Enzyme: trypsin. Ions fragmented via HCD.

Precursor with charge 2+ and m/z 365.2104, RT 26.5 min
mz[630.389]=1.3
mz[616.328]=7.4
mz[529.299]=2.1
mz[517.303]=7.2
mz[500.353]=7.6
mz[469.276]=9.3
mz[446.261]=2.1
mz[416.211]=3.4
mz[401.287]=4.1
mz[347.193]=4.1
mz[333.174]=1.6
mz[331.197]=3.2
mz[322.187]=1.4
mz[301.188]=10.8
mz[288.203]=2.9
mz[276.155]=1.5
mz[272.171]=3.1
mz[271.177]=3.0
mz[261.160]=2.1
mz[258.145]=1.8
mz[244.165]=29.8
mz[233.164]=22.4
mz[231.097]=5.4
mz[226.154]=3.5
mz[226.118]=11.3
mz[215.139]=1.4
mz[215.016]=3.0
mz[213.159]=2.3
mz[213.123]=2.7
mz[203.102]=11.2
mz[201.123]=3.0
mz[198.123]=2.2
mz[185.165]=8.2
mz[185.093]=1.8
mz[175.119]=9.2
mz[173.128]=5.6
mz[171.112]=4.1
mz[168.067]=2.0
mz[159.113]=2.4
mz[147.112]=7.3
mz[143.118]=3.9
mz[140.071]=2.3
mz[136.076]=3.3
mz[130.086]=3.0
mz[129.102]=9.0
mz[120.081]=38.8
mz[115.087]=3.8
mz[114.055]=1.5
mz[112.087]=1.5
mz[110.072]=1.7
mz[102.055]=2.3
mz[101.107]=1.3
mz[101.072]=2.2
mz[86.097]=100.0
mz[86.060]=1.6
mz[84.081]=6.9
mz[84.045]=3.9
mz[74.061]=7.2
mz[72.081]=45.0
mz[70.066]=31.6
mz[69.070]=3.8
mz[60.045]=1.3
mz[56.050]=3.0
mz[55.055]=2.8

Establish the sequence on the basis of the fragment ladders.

Precursor m/z 365.2104 at 2+ works out to 728.406 Da neutral mass.

y ions: C-terminus first, starting mass water plus a proton (19.018):
y1 147.112: +128.094 = K
y2 244.165: +97.053 = P
y3 301.188: +57.023 = G
y4 416.211: +115.023 = D
y5 529.299: +113.088 = L/I
y6 616.328: +87.029 = S
End of the y ladder to MH+: 113.09 = L/I

The spectrum matches ISIDGPK, whose calculated mass is 728.407 Da. These steps cannot tell L from I.

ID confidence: almost certain
Assigned peaks:
| m/z | ion |
|---|---|
| 147.112 | y1 |
| 244.165 | y2 |
| 301.188 | y3 |
| 416.211 | y4 |
| 529.299 | y5 |
| 616.328 | y6 |
| 201.123 | b2 |
| 129.102 | y1-H2O |
| 130.086 | y1-NH3 |
| 226.154 | y2-H2O |
| 173.128 | a2 |
| 60.045 | S immonium |
| 70.066 | P immonium |
| 84.081 | K-NH3 immonium |
| 86.097 | L/I immonium |
| 101.107 | K immonium |